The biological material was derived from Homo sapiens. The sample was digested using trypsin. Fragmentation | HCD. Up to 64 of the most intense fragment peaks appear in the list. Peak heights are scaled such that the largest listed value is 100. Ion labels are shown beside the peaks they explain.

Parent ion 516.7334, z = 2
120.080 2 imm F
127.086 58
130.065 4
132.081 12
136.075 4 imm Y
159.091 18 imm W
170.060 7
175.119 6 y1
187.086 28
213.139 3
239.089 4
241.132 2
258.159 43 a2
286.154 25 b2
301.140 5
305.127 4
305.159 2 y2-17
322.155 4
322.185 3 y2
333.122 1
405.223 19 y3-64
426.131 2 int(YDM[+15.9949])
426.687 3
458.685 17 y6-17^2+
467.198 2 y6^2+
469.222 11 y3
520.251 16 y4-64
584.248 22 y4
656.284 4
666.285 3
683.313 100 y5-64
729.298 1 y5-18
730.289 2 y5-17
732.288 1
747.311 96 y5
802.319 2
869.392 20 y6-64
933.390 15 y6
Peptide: VWYDM[+15.9949]FR
Match probability: 0.99
PTMs: oxidation on M5
Elemental formula: C49H65N11O12S
Mass error: -1.2 ppm
Explained intensity: 75%
Observed mass: 1031.452 Da
Stretches of unproven order: none